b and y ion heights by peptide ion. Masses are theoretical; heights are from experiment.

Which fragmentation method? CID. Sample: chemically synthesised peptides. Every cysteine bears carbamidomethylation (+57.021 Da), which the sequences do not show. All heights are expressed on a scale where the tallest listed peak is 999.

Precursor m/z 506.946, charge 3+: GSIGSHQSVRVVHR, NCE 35
145.061 : 1 b2
175.119 : 35 y1
258.145 : 7 b3
270.132 : 5 b6++
312.178 : 7 y2
315.166 : 16 b4
333.712 : 8 y5++
334.162 : 5 b7++
383.246 : 19 y6++
402.198 : 26 b5
411.246 : 5 y3
426.762 : 48 y7++
427.212 : 48 b9++
490.791 : 119 y8++
505.262 : 1 b10++
510.315 : 3 y4
539.257 : 19 b6
554.797 : 12 b11++
559.320 : 184 y9++
602.837 : 123 y10++
604.331 : 15 b12++
631.347 : 999 y11++
666.416 : 7 y5
667.316 : 12 b7
672.860 : 199 b13++
687.889 : 156 y12++
754.348 : 4 b8
765.484 : 3 y6
853.416 : 3 b9
1009.517 : 1 b10
1108.586 : 1 b11
1207.654 : 3 b12

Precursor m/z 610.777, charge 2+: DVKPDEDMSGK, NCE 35
204.134 : 5 y2
215.103 : 5 b2
269.121 : 1 y5++
278.142 : 1 b5++
291.166 : 13 y3
343.198 : 12 b3
391.155 : 1 y7++
400.177 : 1 b7++
422.207 : 93 y4
439.682 : 19 y8++
440.250 : 9 b4
465.697 : 1 b8++
503.729 : 525 y9++
509.213 : 3 b9++
537.234 : 21 y5
553.263 : 473 y10++
555.277 : 30 b5
666.276 : 58 y6
684.320 : 17 b6
781.303 : 25 y7
799.347 : 61 b7
878.356 : 999 y8
930.387 : 8 b8
1006.451 : 37 y9
1017.419 : 7 b9
1074.441 : 7 b10
1105.519 : 1 y10

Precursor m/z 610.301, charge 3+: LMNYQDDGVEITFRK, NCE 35
245.132 : 39 b2
276.169 : 1 y4++
303.214 : 1 y2
332.711 : 2 y5++
359.175 : 15 b3
397.232 : 8 y6++
450.282 : 4 y3
475.277 : 18 y8++
522.238 : 14 b4
532.790 : 20 y9++
551.330 : 8 y4
590.304 : 32 y10++
650.297 : 5 b5
654.333 : 92 y11++
664.414 : 5 y5
735.865 : 153 y12++
765.324 : 6 b6
792.886 : 999 y13++
793.457 : 999 y6
841.896 : 6 b14++
858.406 : 108 y14++
880.351 : 4 b7
892.525 : 1 y7
937.372 : 2 b8
949.547 : 8 y8
1036.440 : 1 b9
1064.573 : 4 y9
1165.483 : 2 b10
1179.600 : 1 y10
1307.659 : 1 y11
1526.683 : 1 b13

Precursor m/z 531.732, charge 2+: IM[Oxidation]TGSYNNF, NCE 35
166.086 : 442 y1
261.127 : 66 b2
280.129 : 248 y2
362.174 : 140 b3
394.172 : 432 y3
419.196 : 116 b4
506.228 : 522 b5
557.235 : 354 y4
644.267 : 77 y5
669.291 : 545 b6
701.289 : 94 y6
783.334 : 611 b7
802.337 : 97 y7
897.377 : 999 b8
949.372 : 7 y8

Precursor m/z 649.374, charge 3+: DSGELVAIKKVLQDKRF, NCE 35
203.066 : 25 b2
260.088 : 10 b3
283.158 : 6 y4++
322.187 : 24 y2
347.188 : 5 y5++
389.130 : 95 b4
403.730 : 36 y6++
450.282 : 506 y3
453.264 : 39 y7++
457.253 : 18 b9++
502.214 : 88 b5
517.311 : 73 y8++
521.301 : 4 b10++
565.309 : 69 y4
570.835 : 27 b11++
601.283 : 89 b6
627.377 : 37 b12++
637.901 : 238 y10++
672.320 : 42 b7
673.419 : 467 y11++
691.406 : 43 b13++
693.368 : 105 y5
722.954 : 999 y12++
748.920 : 446 b14++
779.496 : 967 y13++
785.404 : 35 b8
806.452 : 116 y6
812.967 : 22 b15++
844.017 : 176 y14++
872.528 : 804 y15++
891.018 : 7 b16++
905.520 : 63 y7
913.499 : 3 b9
916.044 : 24 y16++
1033.615 : 49 y8
1041.594 : 19 b10
1140.662 : 9 b11
1161.710 : 11 y9
1253.746 : 2 b12
1274.794 : 1 y10
1345.831 : 1 y11
1381.805 : 1 b13
1444.900 : 1 y12
1496.832 : 1 b14

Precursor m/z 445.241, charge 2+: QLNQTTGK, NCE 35
147.113 : 96 y1
204.134 : 314 y2
242.150 : 109 b2
305.182 : 245 y3
324.669 : 191 y6++
356.193 : 134 b3
406.230 : 999 y4
484.251 : 38 b4
534.288 : 194 y5
585.299 : 101 b5
648.331 : 419 y6
686.347 : 26 b6
743.368 : 87 b7
761.415 : 50 y7

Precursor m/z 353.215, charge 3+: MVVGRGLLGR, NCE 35
173.116 : 1 y3++
175.119 : 5 y1
229.658 : 2 y4++
231.116 : 130 b2
232.140 : 18 y2
258.169 : 2 y5++
272.157 : 12 b5++
300.668 : 1 b6++
330.185 : 10 b3
336.219 : 17 y6++
345.224 : 8 y3
357.210 : 1 b7++
364.730 : 84 y7++
387.206 : 1 b4
413.752 : 7 b8++
414.264 : 999 y8++
442.263 : 3 b9++
458.309 : 1 y4
463.798 : 363 y9++
515.330 : 2 y5
543.307 : 1 b5
600.329 : 1 b6
671.431 : 1 y6
713.413 : 1 b7
728.453 : 1 y7